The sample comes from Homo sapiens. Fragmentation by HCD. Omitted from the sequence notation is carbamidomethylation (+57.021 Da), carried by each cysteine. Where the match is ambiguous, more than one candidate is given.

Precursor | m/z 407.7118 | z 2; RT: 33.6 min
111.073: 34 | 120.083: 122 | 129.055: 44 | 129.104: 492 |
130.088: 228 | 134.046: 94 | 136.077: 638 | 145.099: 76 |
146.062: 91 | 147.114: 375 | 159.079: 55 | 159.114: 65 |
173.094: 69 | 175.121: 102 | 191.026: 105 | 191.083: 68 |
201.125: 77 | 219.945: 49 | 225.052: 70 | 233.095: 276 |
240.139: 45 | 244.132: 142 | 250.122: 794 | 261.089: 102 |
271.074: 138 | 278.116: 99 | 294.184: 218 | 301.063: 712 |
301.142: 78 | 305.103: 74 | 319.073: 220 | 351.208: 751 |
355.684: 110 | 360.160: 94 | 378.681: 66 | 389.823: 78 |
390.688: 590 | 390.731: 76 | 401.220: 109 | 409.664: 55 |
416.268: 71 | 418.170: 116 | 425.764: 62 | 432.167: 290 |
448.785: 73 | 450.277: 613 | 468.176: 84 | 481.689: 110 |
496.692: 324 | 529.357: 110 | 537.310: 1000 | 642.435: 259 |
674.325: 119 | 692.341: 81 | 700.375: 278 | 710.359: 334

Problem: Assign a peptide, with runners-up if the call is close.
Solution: NYSVGFK (99%)

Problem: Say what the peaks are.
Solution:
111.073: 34 unknown | 120.083: 122 immonium F | 129.055: 44 unknown | 129.104: 492 y1-18 |
130.088: 228 y1-17 | 134.046: 94 unknown | 136.077: 638 immonium Y | 145.099: 76 unknown |
146.062: 91 unknown | 147.114: 375 y1 | 159.079: 55 unknown | 159.114: 65 unknown |
173.094: 69 unknown | 175.121: 102 unknown | 191.026: 105 unknown | 191.083: 68 unknown |
201.125: 77 unknown | 219.945: 49 unknown | 225.052: 70 unknown | 233.095: 276 unknown |
240.139: 45 unknown | 244.132: 142 SVG internal | 250.122: 794 a2 | 261.089: 102 b2-17 |
271.074: 138 unknown | 278.116: 99 b2 | 294.184: 218 y2 | 301.063: 712 unknown |
301.142: 78 unknown | 305.103: 74 unknown | 319.073: 220 unknown | 351.208: 751 y3 |
355.684: 110 unknown | 360.160: 94 unknown | 378.681: 66 unknown | 389.823: 78 unknown |
390.688: 590 unknown | 390.731: 76 unknown | 401.220: 109 unknown | 409.664: 55 unknown |
416.268: 71 unknown | 418.170: 116 unknown | 425.764: 62 unknown | 432.167: 290 unknown |
448.785: 73 unknown | 450.277: 613 y4 | 468.176: 84 unknown | 481.689: 110 unknown |
496.692: 324 unknown | 529.357: 110 unknown | 537.310: 1000 y5 | 642.435: 259 unknown |
674.325: 119 unknown | 692.341: 81 unknown | 700.375: 278 y6 | 710.359: 334 unknown